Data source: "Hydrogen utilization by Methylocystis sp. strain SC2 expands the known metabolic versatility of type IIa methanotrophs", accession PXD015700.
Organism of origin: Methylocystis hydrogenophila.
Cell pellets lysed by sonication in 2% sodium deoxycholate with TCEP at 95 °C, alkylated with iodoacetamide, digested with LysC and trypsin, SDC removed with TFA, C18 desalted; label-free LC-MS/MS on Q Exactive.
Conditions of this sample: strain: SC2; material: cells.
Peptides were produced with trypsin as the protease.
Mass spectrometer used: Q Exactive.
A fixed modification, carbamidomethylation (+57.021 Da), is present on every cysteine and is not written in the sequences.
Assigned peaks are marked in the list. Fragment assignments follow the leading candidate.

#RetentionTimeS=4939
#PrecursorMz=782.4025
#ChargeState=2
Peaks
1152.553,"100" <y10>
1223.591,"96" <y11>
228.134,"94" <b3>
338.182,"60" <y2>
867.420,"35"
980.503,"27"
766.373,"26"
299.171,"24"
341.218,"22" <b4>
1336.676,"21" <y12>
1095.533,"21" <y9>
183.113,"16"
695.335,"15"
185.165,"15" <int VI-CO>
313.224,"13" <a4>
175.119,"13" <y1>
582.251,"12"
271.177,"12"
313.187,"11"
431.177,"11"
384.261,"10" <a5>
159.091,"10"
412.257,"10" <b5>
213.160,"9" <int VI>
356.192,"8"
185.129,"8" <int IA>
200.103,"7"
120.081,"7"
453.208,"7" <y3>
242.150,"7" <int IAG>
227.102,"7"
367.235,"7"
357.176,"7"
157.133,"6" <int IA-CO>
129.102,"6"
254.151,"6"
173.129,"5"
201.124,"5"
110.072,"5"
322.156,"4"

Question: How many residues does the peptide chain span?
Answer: 15 residues in total.

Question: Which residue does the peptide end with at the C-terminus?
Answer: It is arginine (R).

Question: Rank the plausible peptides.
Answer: GAVIAGELTAIDDYR
Posterior probability: 99%

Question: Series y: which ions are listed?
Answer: y1, y2, y3, y9, y10, y11 and y12.